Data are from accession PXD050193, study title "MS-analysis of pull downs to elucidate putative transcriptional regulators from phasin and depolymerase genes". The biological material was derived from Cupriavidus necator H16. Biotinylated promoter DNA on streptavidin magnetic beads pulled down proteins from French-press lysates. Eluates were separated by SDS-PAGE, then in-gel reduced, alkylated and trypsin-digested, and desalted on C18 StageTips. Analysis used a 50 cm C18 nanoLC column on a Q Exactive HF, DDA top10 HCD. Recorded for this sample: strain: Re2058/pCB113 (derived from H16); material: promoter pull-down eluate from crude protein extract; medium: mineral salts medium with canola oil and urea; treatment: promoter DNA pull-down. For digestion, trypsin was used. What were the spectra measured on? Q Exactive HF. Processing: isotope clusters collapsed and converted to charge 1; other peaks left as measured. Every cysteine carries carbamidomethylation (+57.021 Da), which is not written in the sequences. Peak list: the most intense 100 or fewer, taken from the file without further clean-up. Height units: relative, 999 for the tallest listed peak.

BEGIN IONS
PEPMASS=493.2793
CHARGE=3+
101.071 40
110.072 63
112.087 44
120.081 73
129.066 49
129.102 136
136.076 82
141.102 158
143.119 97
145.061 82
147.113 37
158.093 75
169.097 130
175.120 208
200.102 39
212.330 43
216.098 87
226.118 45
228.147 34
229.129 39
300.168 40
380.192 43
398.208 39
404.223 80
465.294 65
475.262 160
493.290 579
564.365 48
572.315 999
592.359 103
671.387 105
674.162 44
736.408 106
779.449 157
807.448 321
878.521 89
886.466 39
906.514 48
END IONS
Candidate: RAPPAVSGAVPASAAR
Confidence: secure, 99%
Modified residues: none
Chemical formula: C63H108N22O19
Calculated monoisotopic mass: 1476.8161 Da
Matched intensity: 70%
Cleavages seen: 8 of 15
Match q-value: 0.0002
Observed mass: 1476.816 Da
Residues whose order the peaks leave open: R1-A2, P3-V6, S7-G8, S13-A15
Explained peaks: 175.120: y1+; 404.223: y4+; 475.262: y5+; 572.315: y6+; 671.387: y7+; 886.466: y10+; 228.147: b2+; 592.359: b6+; 736.408: b8+; 807.448: b9+; 906.514: b10+; 158.093: y1-NH3+; 229.129: y2-NH3+; 300.168: y3-NH3+; 564.365: a6+; 779.449: a9+; 878.521: a10+; 101.071: internal GA-CO; 129.066: internal GA; 141.102: internal AP-CO; 145.061: internal SG; 169.097: internal AP; 216.098: internal SGA; 112.087: imm R-NH3